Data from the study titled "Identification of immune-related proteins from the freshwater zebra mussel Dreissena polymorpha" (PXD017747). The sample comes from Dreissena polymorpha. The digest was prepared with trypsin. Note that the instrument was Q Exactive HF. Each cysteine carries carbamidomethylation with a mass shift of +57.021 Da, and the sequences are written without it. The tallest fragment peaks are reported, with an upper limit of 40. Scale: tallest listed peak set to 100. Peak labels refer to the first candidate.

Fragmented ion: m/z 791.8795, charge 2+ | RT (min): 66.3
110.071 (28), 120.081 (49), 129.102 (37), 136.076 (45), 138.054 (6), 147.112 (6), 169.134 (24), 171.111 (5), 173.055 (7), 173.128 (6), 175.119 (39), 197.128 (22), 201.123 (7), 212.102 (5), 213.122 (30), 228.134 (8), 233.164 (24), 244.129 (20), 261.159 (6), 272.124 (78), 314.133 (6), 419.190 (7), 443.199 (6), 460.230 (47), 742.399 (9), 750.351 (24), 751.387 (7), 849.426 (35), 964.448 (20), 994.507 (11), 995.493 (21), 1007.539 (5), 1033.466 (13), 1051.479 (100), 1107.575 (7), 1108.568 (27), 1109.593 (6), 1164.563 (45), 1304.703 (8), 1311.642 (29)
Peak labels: 175.119 -> y1 | 750.351 -> y6 | 849.426 -> y7 | 964.448 -> y8 | 1051.479 -> y9 | 1164.563 -> y10 | 1311.642 -> y11 | 173.055 -> b2 | 272.124 -> b3 | 419.190 -> b4 | 460.230 -> y3-H2O | 1033.466 -> y9-H2O | 244.129 -> a3 | 173.128 -> internal-LS-CO | 201.123 -> internal-LS | 233.164 -> internal-FL-CO | 261.159 -> internal-FL | 120.081 -> immonium F
Likeliest peptide: DGVFLSDVNTGW(ox)TR, probability 70%